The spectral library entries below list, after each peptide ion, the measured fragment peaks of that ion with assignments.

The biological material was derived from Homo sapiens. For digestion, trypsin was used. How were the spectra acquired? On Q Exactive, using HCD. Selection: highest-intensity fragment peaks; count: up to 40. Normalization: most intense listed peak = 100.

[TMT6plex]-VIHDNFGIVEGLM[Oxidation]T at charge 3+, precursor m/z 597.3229
120.081 8 Imm-F
136.076 4
175.119 5
184.108 5
229.118 4 internal-VE
230.170 18 whole tag
248.106 6
248.181 11
286.140 6 internal-VEG
290.195 8 b(3)++
329.239 11 b(1)
347.217 4
347.708 15 b(4)++
376.276 7
382.219 4
390.732 7
395.725 4 b(5)-H2O++
404.730 32 b(5)++
442.323 18 b(2)
455.262 6
455.754 6
464.266 15
478.264 16 b(6)++
484.264 4
492.777 3
497.770 5 b(7)-H2O++
498.262 12 b(7)-NH3++
506.273 4
506.775 100 b(7)++
515.303 6
540.807 6
549.319 26
563.317 16 b(8)++
579.384 7 b(3)
586.340 5
612.852 6 b(9)++
694.408 8 b(4)
808.450 4 b(5)
1012.544 8 b(7)
1125.625 5 b(8)
Posterior probability: 90%

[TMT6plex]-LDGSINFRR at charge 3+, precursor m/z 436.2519
120.081 22 Imm-F
157.108 8 y(1)-H2O
158.092 12 y(1)-NH3
160.143 17
173.128 10
175.119 87 y(1)
230.170 78 whole tag
234.123 10
239.648 8 y(3)++
248.181 38
269.662 8
287.149 8
288.155 9 y(4)-NH3++
297.167 9
315.259 16 a(1)
343.254 24 b(1)
376.275 22
416.232 10 y(7)-H2O++
425.238 76 y(7)++
430.578 8 precursor-NH3+++
458.281 60 b(2)
461.263 21 y(3)-NH3
482.750 15 y(8)++
515.303 78 b(3)
532.297 15
550.310 11
558.276 19
567.805 12
574.340 65 a(4)
575.304 74 y(4)-NH3
575.823 27
576.316 37
584.324 30 b(4)-H2O
586.271 17
602.334 100 b(4)
688.388 9 y(5)-NH3
693.372 14
715.417 9 b(5)
832.442 12 y(7)-NH3
947.467 17 y(8)-NH3
Posterior probability: 99%

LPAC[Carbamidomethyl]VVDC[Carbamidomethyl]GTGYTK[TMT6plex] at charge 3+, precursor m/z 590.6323
133.043 11 Imm-C(cam)
136.076 57 Imm-Y
141.102 7 internal-PA-CO
169.097 10 internal-PA
175.119 4
183.149 7 a(2)
193.097 14
211.144 9 b(2)
230.170 41 whole tag
232.075 8 internal-AC[Carbamidomethyl]
232.111 11 internal-C[Carbamidomethyl]V-CO
238.118 7
248.181 16
260.106 10 internal-C[Carbamidomethyl]V
263.191 6
276.064 5 internal-DC[Carbamidomethyl]
301.097 6
301.133 5
329.128 26 internal-PAC[Carbamidomethyl]
331.143 5 internal-AC[Carbamidomethyl]V
337.187 10
340.203 5 y(4)-H2O++
376.276 67 y(1)
400.202 6
428.196 18 internal-PAC[Carbamidomethyl]V
442.212 11 b(4)
459.313 5 y(2)-H2O
477.323 100 y(2)
487.308 4
513.287 8 a(5)
527.265 11 internal-PAC[Carbamidomethyl]VV
541.280 22 b(5)
546.381 7
634.341 8
640.347 7 b(6)
640.393 17 y(3)
642.290 8 internal-PAC[Carbamidomethyl]VVD
679.398 5 y(4)-H2O
697.408 29 y(4)
755.375 14 b(7)
Posterior probability: 99%

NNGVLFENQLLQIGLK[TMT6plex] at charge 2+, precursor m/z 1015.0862
120.081 11 Imm-F
138.055 9
212.067 15 b(2)-NH3
226.082 7
229.093 65 b(2)
230.170 61 whole tag
243.109 8 internal-NQ
248.181 9
269.089 14 b(3)-NH3
271.140 10 internal-NGV
277.118 11 internal-FE
286.115 63 b(3)
315.260 9
322.151 9
323.136 11
340.162 15
343.255 10
351.130 9
354.141 6
356.193 10 internal-NQL
357.189 11 a(4)
368.158 13 b(4)-NH3
376.276 59 y(1)
385.183 18 b(4)
436.220 6
464.214 8
489.360 19 y(2)
506.318 8
519.220 6 internal-FENQ
546.382 100 y(3)
593.350 13
659.466 53 y(4)
769.511 10
770.500 20 y(5)-NH3
787.526 32 y(5)
900.608 36 y(6)
1141.754 8 y(8)
1255.798 8 y(9)
1384.837 8 y(10)
1531.911 8 y(11)
Posterior probability: 99%

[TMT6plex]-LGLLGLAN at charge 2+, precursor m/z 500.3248
133.056 1
133.061 39 y(1)
143.118 4 internal-GL-CO
171.113 3 internal-GL
187.071 18 y(2)-NH3
204.098 12 y(2)
229.155 9
230.170 16 whole tag
315.260 7 a(1)
343.254 14 b(1)
400.276 32 b(2)
456.337 1
485.365 19 a(3)
513.360 57 b(3)
571.365 11
598.448 5 a(4)
625.443 1
626.444 30 b(4)
639.476 1
655.472 4 a(5)
670.436 3
682.465 4
683.466 100 b(5)
727.447 1
768.554 16 a(6)
768.619 1
796.550 14 b(6)
867.591 2 b(7)
Posterior probability: 99%